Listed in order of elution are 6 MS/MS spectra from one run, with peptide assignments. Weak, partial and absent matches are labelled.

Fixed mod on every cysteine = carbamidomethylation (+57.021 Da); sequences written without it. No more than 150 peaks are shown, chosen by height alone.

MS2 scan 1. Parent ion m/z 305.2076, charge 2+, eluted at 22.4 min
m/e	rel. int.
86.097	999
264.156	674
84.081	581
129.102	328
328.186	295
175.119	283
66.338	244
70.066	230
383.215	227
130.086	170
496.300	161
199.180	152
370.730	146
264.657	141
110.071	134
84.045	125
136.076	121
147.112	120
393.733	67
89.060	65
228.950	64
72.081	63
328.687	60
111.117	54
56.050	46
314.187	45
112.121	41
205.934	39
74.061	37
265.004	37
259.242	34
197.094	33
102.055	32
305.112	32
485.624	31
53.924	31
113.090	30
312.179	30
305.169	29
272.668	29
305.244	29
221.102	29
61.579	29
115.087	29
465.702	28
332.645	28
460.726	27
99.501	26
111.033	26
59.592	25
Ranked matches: none found

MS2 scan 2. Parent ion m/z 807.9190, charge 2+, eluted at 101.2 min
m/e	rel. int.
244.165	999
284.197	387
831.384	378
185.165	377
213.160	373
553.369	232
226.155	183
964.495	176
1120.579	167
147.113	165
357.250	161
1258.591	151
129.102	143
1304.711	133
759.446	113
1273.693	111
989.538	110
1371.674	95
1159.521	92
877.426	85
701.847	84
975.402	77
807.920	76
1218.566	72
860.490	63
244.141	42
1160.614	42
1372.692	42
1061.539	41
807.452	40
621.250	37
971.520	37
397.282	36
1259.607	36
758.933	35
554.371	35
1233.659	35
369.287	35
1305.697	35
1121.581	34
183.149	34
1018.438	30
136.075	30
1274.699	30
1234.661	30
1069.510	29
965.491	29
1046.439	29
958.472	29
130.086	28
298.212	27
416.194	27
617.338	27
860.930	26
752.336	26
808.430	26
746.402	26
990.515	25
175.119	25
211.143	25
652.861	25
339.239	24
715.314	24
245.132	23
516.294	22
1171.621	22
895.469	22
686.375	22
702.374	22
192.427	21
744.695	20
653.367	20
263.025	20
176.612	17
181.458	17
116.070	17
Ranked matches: none found

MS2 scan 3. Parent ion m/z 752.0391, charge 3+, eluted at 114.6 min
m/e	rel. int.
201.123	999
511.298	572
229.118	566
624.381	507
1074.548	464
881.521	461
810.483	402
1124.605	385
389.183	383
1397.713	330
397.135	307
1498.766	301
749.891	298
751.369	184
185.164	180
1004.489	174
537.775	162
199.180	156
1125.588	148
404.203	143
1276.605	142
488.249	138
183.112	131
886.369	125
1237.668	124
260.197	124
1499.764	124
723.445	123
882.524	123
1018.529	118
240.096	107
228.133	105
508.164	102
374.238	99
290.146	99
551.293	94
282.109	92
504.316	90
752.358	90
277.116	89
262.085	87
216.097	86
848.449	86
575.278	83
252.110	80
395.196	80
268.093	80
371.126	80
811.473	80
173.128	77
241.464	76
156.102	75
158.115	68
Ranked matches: unassigned

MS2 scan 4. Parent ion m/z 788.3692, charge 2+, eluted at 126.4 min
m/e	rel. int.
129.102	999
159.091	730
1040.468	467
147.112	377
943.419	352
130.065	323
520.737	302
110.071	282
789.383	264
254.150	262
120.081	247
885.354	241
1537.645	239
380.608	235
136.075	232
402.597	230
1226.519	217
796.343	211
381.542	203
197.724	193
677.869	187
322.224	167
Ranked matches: no reliable match

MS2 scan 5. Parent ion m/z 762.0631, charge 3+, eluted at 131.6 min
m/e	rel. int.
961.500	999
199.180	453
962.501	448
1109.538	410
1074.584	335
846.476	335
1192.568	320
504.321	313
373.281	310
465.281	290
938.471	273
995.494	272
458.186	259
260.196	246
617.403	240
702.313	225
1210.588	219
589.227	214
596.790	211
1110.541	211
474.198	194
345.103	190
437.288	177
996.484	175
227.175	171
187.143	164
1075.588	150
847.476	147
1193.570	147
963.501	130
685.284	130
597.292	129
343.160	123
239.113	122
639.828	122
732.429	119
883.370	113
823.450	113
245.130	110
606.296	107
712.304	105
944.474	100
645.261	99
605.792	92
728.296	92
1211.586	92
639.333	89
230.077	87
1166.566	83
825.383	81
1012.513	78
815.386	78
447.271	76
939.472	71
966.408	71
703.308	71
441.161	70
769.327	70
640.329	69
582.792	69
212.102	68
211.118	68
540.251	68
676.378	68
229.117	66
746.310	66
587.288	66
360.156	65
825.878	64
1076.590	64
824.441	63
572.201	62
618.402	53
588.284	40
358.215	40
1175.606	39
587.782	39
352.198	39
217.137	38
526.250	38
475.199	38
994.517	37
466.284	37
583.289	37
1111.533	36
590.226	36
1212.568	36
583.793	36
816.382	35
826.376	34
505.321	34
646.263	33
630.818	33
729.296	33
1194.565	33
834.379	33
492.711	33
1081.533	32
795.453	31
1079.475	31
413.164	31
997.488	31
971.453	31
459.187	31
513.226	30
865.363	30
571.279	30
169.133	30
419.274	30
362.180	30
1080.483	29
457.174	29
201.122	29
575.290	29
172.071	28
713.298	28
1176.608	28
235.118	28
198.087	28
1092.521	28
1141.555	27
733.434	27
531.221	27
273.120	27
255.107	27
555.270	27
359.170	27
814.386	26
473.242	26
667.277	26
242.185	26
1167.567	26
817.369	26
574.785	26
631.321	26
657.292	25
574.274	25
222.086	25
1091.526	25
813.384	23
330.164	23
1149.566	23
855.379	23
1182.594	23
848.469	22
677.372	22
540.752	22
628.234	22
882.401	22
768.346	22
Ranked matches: not identified

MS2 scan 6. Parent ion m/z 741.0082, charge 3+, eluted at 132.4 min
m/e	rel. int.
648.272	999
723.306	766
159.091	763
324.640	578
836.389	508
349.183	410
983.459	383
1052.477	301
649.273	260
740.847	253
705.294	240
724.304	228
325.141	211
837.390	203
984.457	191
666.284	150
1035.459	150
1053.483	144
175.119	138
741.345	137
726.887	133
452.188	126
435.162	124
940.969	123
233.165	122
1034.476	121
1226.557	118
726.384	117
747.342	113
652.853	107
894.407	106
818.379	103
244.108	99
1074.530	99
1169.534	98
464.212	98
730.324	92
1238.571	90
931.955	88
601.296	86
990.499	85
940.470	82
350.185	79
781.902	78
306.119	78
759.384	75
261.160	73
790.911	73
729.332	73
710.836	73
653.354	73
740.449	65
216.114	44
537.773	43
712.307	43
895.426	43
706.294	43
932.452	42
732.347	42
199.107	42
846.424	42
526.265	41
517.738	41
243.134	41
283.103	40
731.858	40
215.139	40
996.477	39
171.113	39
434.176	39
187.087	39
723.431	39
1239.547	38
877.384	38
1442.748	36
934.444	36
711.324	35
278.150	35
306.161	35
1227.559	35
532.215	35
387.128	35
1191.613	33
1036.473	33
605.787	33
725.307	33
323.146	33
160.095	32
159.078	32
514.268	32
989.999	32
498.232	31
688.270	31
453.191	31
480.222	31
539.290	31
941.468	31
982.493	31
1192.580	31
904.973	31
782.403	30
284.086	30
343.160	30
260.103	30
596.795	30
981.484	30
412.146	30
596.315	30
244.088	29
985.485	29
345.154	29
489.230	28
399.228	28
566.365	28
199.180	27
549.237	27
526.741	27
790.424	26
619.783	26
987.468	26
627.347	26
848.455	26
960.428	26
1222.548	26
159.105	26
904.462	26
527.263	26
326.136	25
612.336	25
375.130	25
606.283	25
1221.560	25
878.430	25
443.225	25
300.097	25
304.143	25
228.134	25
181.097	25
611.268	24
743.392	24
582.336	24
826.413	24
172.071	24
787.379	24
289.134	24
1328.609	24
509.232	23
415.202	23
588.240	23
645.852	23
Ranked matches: not identified

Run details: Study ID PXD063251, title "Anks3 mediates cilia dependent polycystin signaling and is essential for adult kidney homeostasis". The sample was sourced from Mus musculus. The study asks how Anks3 mediates cilia-dependent polycystin signaling in the kidney. Anks3 was immunoprecipitated from primary kidney cell cultures of an inducible Pkd1 conditional mouse line, with (Pkd1 knockout) or without (wild type) in vitro doxycycline induction, three mice each. The Anks3 interactors and phosphorylation changes were compared by label-free proteomics. Experimental condition: strain: Pkd1 flox/flox; Pax8rtTA; TetOCre; material: primary kidney cell culture; extract: anti-Anks3 immunoprecipitate, 75 kDa gel band. The peptides result from digestion with trypsin. Acquisition was done on Q Exactive Plus.